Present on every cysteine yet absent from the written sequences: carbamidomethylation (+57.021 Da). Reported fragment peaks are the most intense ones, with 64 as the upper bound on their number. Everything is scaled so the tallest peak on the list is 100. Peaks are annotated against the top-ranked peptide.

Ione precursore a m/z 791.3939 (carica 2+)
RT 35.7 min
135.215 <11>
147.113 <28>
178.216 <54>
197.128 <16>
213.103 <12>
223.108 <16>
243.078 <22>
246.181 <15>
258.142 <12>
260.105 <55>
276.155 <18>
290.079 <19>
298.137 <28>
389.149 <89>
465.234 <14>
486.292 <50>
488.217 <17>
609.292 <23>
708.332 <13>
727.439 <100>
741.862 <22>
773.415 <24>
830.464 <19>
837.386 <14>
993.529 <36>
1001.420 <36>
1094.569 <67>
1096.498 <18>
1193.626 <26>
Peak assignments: 389.149 (b3+) | 1094.569 (y9+) | 260.105 (b2+) | 486.292 (y4+) | 993.529 (y8+) | 147.113 (y1+) | 1193.626 (y10+) | 741.862 (y12++) | 830.464 (y7+) | 290.079 (int. CE) | 276.155 (y2+) | 1096.498 (b9+) | 488.217 (b4+) | 258.142 (y2-H2O+)
Peptide call: VCEVTYDKTPLEK
Est. probability: 99%
Also possible: none
Elemental formula: C69H112N16O24S | Explained intensity: 54% | Backbone bonds with an ion: 9 of 12 | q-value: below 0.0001 | Protein: Protein tyrosine phosphatase type IVA 3 (PTP4A3, O75365) | Neutral mass: 1580.773 Da

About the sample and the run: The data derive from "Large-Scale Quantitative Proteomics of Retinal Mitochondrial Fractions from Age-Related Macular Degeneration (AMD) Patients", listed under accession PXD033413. The sample was prepared from Homo sapiens. RPE pellets freeze/thawed, differential centrifugation to organelle-enriched fraction; surfactant cocktail extraction, precipitation, on-pellet tryptic digestion; nano-LC (65 cm C18, 180 min) Orbitrap Fusion Lumos DDA, HCD, 240k MS1 (IonStar label-free). Conditions of this sample: material: retinal pigment epithelium, organelle-enriched fraction; clinical group: early AMD (Minnesota Grading System stage 2). The enzyme used for digestion was trypsin. Measurements were performed with Orbitrap Fusion Lumos as the instrument.